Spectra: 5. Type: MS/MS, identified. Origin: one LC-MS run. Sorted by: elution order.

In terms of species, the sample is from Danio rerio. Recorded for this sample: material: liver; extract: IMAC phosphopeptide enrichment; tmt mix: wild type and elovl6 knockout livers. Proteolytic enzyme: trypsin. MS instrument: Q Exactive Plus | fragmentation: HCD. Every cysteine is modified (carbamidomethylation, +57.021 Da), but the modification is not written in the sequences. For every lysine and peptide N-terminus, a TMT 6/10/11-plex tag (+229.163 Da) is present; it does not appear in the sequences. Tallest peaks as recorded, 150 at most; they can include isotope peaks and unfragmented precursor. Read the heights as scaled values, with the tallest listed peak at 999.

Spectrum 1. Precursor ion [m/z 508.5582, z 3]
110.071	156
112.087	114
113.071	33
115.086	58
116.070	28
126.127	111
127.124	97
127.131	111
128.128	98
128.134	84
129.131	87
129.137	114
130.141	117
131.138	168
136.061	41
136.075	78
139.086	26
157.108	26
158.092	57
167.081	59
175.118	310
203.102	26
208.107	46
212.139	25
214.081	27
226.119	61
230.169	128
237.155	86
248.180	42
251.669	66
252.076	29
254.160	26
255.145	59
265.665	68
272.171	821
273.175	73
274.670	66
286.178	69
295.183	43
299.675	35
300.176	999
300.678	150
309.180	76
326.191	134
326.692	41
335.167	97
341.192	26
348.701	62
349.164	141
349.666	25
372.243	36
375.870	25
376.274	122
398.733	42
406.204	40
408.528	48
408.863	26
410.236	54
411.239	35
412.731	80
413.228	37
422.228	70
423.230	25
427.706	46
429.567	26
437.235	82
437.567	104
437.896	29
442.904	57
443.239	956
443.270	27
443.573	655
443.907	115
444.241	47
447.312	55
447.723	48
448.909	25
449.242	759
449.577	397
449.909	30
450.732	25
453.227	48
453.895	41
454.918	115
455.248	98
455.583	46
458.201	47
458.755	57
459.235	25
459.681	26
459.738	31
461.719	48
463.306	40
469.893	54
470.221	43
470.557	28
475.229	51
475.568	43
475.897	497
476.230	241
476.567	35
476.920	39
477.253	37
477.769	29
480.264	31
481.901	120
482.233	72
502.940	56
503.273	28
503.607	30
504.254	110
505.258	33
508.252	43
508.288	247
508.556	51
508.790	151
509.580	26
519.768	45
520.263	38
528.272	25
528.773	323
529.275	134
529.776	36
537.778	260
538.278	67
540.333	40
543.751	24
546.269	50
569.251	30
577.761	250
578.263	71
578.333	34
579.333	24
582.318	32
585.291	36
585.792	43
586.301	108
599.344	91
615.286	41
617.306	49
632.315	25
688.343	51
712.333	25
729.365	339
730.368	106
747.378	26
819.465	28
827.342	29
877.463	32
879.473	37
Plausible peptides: {"SRGS(+79.97)PQYS(+79.97)PR": "98%"}
Formula: C55[13C]4H97N18[15N]O24P2; Explained intensity: 42%
Interpreted peaks:
175.118	y(1)+
272.171	y(2)+
827.342	y(6)+
237.155	b(2)++
265.665	b(3)++
349.164	b(4)++
461.719	b(6)++
157.108	y(1)-H2O+
158.092	y(1)-NH3+
254.160	y(2)-H2O+
255.145	y(2)-NH3+
341.192	y(3)-H3PO4+
504.254	y(4)-H3PO4+
632.315	y(5)-H3PO4+
729.365	y(6)-H3PO4+
599.344	b(4)-H3PO4+
300.176	b(4)-H3PO4++
348.701	b(5)-H3PO4++
412.731	b(6)-H3PO4++
577.761	b(8)-H3PO4++
475.897	precursor-H3PO4+++
508.556	precursor+++
112.087	Imm-R-NH3
136.075	Imm-Y
230.169	tag ion
126.127	tag reporter
127.124	tag reporter
127.131	tag reporter
128.128	tag reporter
128.134	tag reporter
129.131	tag reporter
129.137	tag reporter
130.141	tag reporter
131.138	tag reporter
273.175	y(2)+ isotope
300.678	b(4)-H3PO4++ isotope
349.666	b(4)++ isotope
476.230	precursor-H3PO4+++ isotope
476.567	precursor-H3PO4+++ 2nd isotope
505.258	y(4)-H3PO4+ isotope
578.263	b(8)-H3PO4++ isotope
730.368	y(6)-H3PO4+ isotope

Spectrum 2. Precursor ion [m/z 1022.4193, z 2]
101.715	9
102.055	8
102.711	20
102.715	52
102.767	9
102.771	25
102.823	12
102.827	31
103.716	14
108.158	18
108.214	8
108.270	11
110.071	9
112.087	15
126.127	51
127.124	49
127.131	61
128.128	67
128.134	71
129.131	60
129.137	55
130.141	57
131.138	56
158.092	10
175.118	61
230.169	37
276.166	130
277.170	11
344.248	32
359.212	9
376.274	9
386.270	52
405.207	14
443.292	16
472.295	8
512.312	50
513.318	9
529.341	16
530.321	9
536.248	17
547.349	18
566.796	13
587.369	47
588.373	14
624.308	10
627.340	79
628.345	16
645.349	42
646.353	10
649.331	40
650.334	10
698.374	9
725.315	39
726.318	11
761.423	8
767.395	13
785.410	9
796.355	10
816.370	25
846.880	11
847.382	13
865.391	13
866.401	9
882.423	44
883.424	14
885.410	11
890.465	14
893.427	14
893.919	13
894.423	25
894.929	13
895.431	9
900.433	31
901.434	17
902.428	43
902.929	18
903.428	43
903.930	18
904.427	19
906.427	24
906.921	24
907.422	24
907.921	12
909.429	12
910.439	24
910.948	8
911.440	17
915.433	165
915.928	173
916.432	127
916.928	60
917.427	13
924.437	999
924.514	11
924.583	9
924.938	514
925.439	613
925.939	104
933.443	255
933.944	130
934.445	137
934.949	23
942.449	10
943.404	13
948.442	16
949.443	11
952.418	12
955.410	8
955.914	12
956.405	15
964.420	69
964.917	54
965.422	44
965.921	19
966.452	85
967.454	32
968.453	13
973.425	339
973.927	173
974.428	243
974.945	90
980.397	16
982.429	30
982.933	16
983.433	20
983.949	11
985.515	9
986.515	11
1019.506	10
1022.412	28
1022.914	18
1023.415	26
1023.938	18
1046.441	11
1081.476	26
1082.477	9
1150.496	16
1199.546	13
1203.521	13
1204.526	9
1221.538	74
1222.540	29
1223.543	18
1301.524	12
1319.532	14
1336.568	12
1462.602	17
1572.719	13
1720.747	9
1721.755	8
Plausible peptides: {"RGS(+79.97)DAS(+79.97)DTSELMETR": "95%"}
Formula: C71[13C]4H129N22[15N]O37P2S; Explained intensity: 32%
Interpreted peaks:
175.118	y(1)+
276.166	y(2)+
405.207	y(3)+
536.248	y(4)+
649.331	y(5)+
966.452	y(8)+
1081.476	y(9)+
386.270	b(1)+
443.292	b(2)+
725.315	b(4)+
796.355	b(5)+
158.092	y(1)-NH3+
948.442	y(8)-H2O+
1150.496	y(10)-H3PO4+
1221.538	y(11)-H3PO4+
1336.568	y(12)-H3PO4+
512.312	b(3)-H3PO4+
627.340	b(4)-H3PO4+
698.374	b(5)-H3PO4+
980.397	b(7)-H3PO4+
973.425	precursor-H3PO4++
1022.412	precursor++
102.055	Imm-E
112.087	Imm-R-NH3
230.169	tag ion
126.127	tag reporter
127.124	tag reporter
127.131	tag reporter
128.128	tag reporter
128.134	tag reporter
129.131	tag reporter
129.137	tag reporter
130.141	tag reporter
131.138	tag reporter
277.170	y(2)+ isotope
513.318	b(3)-H3PO4+ isotope
628.345	b(4)-H3PO4+ isotope
650.334	y(5)+ isotope
726.318	b(4)+ isotope
949.443	y(8)-H2O+ isotope
967.454	y(8)+ isotope
968.453	y(8)+ 2nd isotope
973.927	precursor-H3PO4++ isotope
974.428	precursor-H3PO4++ 2nd isotope
1022.914	precursor++ isotope
1023.415	precursor++ 2nd isotope
1082.477	y(9)+ isotope
1222.540	y(11)-H3PO4+ isotope
1223.543	y(11)-H3PO4+ 2nd isotope

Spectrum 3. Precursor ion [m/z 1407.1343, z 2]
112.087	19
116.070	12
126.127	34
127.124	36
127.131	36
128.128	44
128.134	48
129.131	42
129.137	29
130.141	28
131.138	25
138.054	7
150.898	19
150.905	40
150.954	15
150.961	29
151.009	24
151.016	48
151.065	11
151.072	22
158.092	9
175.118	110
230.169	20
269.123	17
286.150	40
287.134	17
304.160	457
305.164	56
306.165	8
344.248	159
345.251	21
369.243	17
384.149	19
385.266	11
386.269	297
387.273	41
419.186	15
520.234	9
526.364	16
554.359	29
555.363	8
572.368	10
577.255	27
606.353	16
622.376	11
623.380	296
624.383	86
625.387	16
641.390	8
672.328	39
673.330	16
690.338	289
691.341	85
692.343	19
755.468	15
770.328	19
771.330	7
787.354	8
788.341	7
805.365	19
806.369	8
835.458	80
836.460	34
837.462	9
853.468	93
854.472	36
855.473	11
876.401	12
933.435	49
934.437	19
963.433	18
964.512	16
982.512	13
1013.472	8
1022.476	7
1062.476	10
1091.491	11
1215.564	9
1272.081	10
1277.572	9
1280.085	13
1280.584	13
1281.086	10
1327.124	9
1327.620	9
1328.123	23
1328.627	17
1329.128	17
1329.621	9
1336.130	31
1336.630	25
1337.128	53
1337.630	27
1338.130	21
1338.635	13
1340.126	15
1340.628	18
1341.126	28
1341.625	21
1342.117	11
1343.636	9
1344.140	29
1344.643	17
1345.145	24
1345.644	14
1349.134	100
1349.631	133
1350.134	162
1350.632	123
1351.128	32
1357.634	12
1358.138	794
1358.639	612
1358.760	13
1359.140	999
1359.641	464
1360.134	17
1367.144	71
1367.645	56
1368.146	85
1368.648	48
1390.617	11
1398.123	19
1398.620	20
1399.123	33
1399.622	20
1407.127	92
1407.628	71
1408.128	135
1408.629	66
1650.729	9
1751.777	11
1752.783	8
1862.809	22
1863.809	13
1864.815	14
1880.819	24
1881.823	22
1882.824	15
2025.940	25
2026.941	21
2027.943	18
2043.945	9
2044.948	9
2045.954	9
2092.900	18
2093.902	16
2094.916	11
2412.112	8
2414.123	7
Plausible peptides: {"RPAS(+79.97)PDETGSTQWQSADLGTDER": "99%"}
Formula: C110[13C]4H179N33[15N]O47P; Explained intensity: 75%
Interpreted peaks:
175.118	y(1)+
304.160	y(2)+
419.186	y(3)+
520.234	y(4)+
577.255	y(5)+
690.338	y(6)+
805.365	y(7)+
876.401	y(8)+
963.433	y(9)+
1091.491	y(10)+
1277.572	y(11)+
1650.729	y(15)+
1751.777	y(16)+
1880.819	y(17)+
2092.900	y(19)+
386.269	b(1)+
554.359	b(3)+
933.435	b(6)+
1062.476	b(7)+
158.092	y(1)-NH3+
286.150	y(2)-H2O+
287.134	y(2)-NH3+
672.328	y(6)-H2O+
787.354	y(7)-H2O+
788.341	y(7)-NH3+
1862.809	y(17)-H2O+
623.380	b(4)-H3PO4+
835.458	b(6)-H3PO4+
2025.940	b(17)-H3PO4+
1013.472	b(17)-H3PO4++
2412.112	b(21)-H3PO4+
526.364	a(3)+
1358.138	precursor-H3PO4++
1398.123	precursor-H2O++
1407.127	precursor++
112.087	Imm-R-NH3
230.169	tag ion
126.127	tag reporter
127.124	tag reporter
127.131	tag reporter
128.128	tag reporter
128.134	tag reporter
129.131	tag reporter
129.137	tag reporter
130.141	tag reporter
131.138	tag reporter
305.164	y(2)+ isotope
306.165	y(2)+ 2nd isotope
387.273	b(1)+ isotope
555.363	b(3)+ isotope
624.383	b(4)-H3PO4+ isotope
625.387	b(4)-H3PO4+ 2nd isotope
673.330	y(6)-H2O+ isotope
691.341	y(6)+ isotope
692.343	y(6)+ 2nd isotope
806.369	y(7)+ isotope
836.460	b(6)-H3PO4+ isotope
837.462	b(6)-H3PO4+ 2nd isotope
934.437	b(6)+ isotope
1358.639	precursor-H3PO4++ isotope
1359.140	precursor-H3PO4++ 2nd isotope
1359.641	precursor-H3PO4++ 3rd isotope
1398.620	precursor-H2O++ isotope
1399.123	precursor-H2O++ 2nd isotope
1399.622	precursor-H2O++ 3rd isotope
1407.628	precursor++ isotope
1408.128	precursor++ 2nd isotope
1408.629	precursor++ 3rd isotope
1752.783	y(16)+ isotope
1863.809	y(17)-H2O+ isotope
1864.815	y(17)-H2O+ 2nd isotope
1881.823	y(17)+ isotope
1882.824	y(17)+ 2nd isotope
2026.941	b(17)-H3PO4+ isotope
2027.943	b(17)-H3PO4+ 2nd isotope
2093.902	y(19)+ isotope
2094.916	y(19)+ 2nd isotope

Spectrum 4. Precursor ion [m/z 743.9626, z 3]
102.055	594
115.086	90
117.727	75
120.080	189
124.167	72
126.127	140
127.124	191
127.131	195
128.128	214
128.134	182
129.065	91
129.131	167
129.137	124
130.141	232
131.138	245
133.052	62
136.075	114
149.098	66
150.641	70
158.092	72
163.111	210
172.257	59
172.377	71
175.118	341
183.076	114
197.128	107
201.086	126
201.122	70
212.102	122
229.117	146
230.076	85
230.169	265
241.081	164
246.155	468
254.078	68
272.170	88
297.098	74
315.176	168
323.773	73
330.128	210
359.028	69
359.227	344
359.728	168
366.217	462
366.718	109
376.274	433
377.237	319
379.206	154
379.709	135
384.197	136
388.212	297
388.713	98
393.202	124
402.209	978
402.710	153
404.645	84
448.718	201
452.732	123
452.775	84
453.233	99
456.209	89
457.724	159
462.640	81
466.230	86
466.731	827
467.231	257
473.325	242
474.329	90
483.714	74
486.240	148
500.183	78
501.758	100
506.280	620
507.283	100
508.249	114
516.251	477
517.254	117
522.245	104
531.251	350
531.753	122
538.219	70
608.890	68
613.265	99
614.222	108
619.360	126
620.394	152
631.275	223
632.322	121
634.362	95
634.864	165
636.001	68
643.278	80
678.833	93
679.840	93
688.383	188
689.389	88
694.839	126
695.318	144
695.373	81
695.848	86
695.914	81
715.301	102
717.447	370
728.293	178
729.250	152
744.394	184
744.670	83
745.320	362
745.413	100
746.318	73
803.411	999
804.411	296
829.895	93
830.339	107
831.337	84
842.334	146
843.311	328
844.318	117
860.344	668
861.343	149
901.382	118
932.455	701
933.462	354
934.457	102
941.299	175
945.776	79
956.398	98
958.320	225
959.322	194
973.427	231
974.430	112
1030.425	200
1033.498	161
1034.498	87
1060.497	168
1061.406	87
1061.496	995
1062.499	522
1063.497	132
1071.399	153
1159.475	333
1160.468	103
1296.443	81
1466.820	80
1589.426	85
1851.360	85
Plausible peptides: {"FELS(+79.97)DEELDNDNSS(+79.97)AR": "85%", "FELS(+79.97)DEELDNDNS(+79.97)SAR": "15%"}
Same sequence; the site is what is uncertain.
Formula: C82[13C]4H135N22[15N]O42P2; Explained intensity: 52%
Interpreted peaks, assuming the first:
175.118	y(1)+
246.155	y(2)+
500.183	y(4)+
614.222	y(5)+
729.250	y(6)+
958.320	y(8)+
1071.399	y(9)+
377.237	b(1)+
506.280	b(2)+
619.360	b(3)+
901.382	b(5)+
1030.425	b(6)+
1159.475	b(7)+
158.092	y(1)-NH3+
315.176	y(3)-H3PO4+
402.209	y(4)-H3PO4+
516.251	y(5)-H3PO4+
631.275	y(6)-H3PO4+
860.344	y(8)-H3PO4+
941.299	y(8)-NH3+
973.427	y(9)-H3PO4+
688.383	b(4)-H3PO4+
803.411	b(5)-H3PO4+
932.455	b(6)-H3PO4+
1061.496	b(7)-H3PO4+
201.122	LD-CO internal
229.117	LD internal
230.076	DN internal
102.055	Imm-E
120.080	Imm-F
230.169	tag ion
126.127	tag reporter
127.124	tag reporter
127.131	tag reporter
128.128	tag reporter
128.134	tag reporter
129.131	tag reporter
129.137	tag reporter
130.141	tag reporter
131.138	tag reporter
507.283	b(2)+ isotope
517.254	y(5)-H3PO4+ isotope
689.389	b(4)-H3PO4+ isotope
804.411	b(5)-H3PO4+ isotope
861.343	y(8)-H3PO4+ isotope
933.462	b(6)-H3PO4+ isotope
959.322	y(8)+ isotope
974.430	y(9)-H3PO4+ isotope
1062.499	b(7)-H3PO4+ isotope
1063.497	b(7)-H3PO4+ 2nd isotope
1160.468	b(7)+ isotope

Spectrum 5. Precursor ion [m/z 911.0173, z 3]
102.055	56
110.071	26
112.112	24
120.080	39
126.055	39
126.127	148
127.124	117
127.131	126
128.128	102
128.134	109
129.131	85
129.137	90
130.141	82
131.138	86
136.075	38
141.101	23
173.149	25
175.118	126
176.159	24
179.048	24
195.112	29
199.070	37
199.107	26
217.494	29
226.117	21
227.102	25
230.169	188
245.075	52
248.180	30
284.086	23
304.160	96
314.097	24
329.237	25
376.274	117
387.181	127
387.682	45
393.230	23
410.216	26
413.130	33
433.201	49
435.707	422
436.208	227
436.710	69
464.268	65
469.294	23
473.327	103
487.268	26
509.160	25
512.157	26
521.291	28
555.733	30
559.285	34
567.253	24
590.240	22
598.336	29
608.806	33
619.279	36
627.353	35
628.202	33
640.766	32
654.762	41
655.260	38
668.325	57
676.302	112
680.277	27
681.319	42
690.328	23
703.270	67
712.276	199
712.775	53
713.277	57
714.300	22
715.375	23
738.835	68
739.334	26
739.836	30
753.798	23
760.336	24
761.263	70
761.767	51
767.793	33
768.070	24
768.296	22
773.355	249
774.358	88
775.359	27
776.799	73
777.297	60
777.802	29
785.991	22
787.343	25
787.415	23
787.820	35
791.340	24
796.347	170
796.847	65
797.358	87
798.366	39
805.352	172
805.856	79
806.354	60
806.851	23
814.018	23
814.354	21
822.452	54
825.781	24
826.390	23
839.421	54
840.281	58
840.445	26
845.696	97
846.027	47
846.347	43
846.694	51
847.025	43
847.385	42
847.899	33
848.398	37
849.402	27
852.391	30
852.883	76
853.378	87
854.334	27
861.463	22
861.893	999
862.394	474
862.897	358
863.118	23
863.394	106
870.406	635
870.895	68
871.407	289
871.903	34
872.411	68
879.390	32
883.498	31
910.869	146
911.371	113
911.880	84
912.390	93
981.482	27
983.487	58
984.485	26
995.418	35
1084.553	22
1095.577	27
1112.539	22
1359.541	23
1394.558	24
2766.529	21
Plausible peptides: {"YAGM(+15.99)EDT(+79.97)DS(+79.97)EDELPPGWEER": "99%"}
Formula: C106[13C]4H162N25[15N]O49P2S; Explained intensity: 39%
Interpreted peaks:
175.118	y(1)+
304.160	y(2)+
433.201	y(3)+
619.279	y(4)+
676.302	y(5)+
773.355	y(6)+
387.181	y(6)++
870.406	y(7)+
435.707	y(7)++
983.487	y(8)+
1112.539	y(9)+
393.230	b(1)+
464.268	b(2)+
521.291	b(3)+
668.325	b(4)+
852.391	y(7)-H2O+
848.398	b(6)-CH4SO+
567.253	PPGWE internal
102.055	Imm-E
136.075	Imm-Y
230.169	tag ion
126.127	tag reporter
127.124	tag reporter
127.131	tag reporter
128.128	tag reporter
128.134	tag reporter
129.131	tag reporter
129.137	tag reporter
130.141	tag reporter
131.138	tag reporter
387.682	y(6)++ isotope
436.208	y(7)++ isotope
436.710	y(7)++ 2nd isotope
774.358	y(6)+ isotope
775.359	y(6)+ 2nd isotope
849.402	b(6)-CH4SO+ isotope
871.407	y(7)+ isotope
872.411	y(7)+ 2nd isotope
984.485	y(8)+ isotope